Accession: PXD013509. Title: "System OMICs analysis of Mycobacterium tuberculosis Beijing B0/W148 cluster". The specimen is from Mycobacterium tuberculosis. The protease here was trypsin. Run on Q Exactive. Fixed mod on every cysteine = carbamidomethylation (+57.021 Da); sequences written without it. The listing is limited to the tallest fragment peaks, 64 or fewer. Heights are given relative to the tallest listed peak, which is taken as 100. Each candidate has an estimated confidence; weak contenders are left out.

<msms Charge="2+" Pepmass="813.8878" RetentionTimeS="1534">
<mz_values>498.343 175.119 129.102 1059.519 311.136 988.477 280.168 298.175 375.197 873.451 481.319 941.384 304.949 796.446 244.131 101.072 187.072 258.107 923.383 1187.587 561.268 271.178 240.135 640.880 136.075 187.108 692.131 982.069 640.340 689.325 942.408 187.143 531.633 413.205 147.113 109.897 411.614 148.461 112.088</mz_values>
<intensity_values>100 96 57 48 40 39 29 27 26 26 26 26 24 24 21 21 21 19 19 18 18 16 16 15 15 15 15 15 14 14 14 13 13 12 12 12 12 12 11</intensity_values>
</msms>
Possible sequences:
1) [Gln->pyro-Glu]-QAQEKADALQADAER (prob. 0.99)
Molecular formula: C66H107N21O27
Precursor error: -2.1 ppm
Bonds covered: 9 of 14
Protein: Cell wall synthesis protein Wag31 (wag31, P9WMU1)
Location: 175-189
Taxon: Mycobacterium tuberculosis
Precursor neutral mass: 1625.761 Da
Order not shown by the fragments: Q1-Q3, A8-L9, A11-D12, A13-E14
Assignments:
mz,ion
175.119,y1
1059.519,y10
311.136,b3
988.477,y9
375.197,y3
873.451,y8
101.072,immonium Q
258.107,ADA internal
1187.587,y11
561.268,y5
689.325,y6
112.088,immonium R-NH3